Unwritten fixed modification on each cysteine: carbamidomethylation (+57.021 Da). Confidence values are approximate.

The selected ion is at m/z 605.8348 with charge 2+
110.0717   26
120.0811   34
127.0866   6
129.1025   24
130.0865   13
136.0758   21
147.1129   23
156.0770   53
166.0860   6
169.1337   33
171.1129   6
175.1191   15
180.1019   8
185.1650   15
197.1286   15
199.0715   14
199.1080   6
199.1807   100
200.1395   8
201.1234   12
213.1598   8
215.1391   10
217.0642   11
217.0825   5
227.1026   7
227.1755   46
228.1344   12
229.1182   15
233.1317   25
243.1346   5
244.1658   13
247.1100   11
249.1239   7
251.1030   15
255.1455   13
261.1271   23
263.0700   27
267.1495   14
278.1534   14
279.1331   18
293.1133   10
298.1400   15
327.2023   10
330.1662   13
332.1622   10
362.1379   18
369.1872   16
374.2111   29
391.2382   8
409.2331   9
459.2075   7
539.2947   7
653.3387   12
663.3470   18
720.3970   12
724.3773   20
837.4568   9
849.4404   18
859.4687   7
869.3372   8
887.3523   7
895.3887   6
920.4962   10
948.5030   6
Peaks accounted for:
| m/z | ion |
|---|---|
| 199.1807 | a2 |
| 156.0770 | y1 |
| 227.1755 | b2 |
| 374.2111 | b3 |
| 110.0717 | immonium H |
| 724.3773 | y7 |
| 369.1872 | y3 |
| 255.1455 | y2 |
| 653.3387 | y6 |
| 327.2023 | internal LNV |
| 920.4962 | y9-CH4SO |
| 332.1622 | internal M(+15.99)LA |
| 837.4568 | y8 |
| 539.2947 | y5 |
Proposed peptides: {"LIM(+15.99)LANGLNVH": 0.99}
Modified residues: oxidation on M3 | Formula: C53H91N15O15S | Calculated mass: 1209.6540 Da | Error: +0.9 ppm | Explained intensity: 35% | Bond coverage: 8 of 10 | Residues whose order the peaks leave open: G7-L8

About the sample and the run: The study's record names Spodoptera frugiperda and Trichoplusia ni. The sample: strain: Sf21; material: cells; extract: tryptic peptides, high pH reversed-phase prefractionated; method: MaxQuant Andromeda peak list, HCD FTMS. Peptides were generated by digestion with trypsin. These are deconvoluted peaks, so an ion of higher charge, the precursor included, can appear at its 1+ m/z.